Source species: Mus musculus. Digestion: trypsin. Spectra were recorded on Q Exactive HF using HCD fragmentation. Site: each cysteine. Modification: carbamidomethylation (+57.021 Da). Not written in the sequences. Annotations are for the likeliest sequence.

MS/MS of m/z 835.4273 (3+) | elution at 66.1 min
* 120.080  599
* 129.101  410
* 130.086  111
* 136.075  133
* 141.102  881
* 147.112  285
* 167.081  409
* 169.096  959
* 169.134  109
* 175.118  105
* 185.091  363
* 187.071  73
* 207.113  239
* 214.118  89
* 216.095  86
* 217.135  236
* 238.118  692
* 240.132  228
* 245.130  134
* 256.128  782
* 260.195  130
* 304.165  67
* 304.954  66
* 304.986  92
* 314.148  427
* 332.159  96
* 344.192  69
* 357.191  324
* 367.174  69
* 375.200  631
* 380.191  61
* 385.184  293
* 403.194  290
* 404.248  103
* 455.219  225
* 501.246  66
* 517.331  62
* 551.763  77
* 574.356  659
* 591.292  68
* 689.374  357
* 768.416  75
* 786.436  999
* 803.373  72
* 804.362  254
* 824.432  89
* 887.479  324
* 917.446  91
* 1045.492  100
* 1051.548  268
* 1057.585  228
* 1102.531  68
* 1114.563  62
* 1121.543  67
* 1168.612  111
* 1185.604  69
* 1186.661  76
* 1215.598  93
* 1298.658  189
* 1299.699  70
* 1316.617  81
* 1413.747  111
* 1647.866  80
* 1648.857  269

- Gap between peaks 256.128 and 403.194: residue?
  The gap is 147.066, which matches phenylalanine (F), residue mass 147.068.

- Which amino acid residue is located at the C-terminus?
  K, lysine.

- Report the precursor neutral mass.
  Computed: 2503.260 Da. Method: (m/z − 1.00728) × 3.

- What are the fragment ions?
  120.08 immonium F; 129.10 y1-H2O+; 130.09 y1-NH3+; 141.10 a2+; 147.11 y1+; 167.08 internal-PS-H2O; 169.10 b2+; 185.09 internal-PS; 216.10 internal-SQ; 238.12 b3-H2O+; 240.13 internal-PAA; 256.13 b3+; 260.20 y2+; 314.15 internal-PSF-H2O; 332.16 internal-PSF; 375.20 a4+; 385.18 b4-H2O+; 403.19 b4+; 404.25 y4+; 455.22 internal-PAASQ; 517.33 y5+; 574.36 y6+; 689.37 y7+; 768.42 y8-H2O+; 786.44 y8+; 824.43 y16++; 887.48 y9+; 1051.55 y21++; 1057.59 y11+; 1168.61 y23++; 1413.75 y14+; 1647.87 y16+

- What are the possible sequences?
  - APSFPAASQPHDIQGITPN[+0.9840]GLGSLK 99%

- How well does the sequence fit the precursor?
  Using the theoretical m/z of 835.4308, one obtains an error of -4.2 ppm.

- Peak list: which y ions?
  y1, y2, y4, y5, y6, y7, y8, y9, y11, y14, y16, y21 and y23.

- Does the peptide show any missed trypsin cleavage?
  The peptide contains none.

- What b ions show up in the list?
  b2, b3 and b4.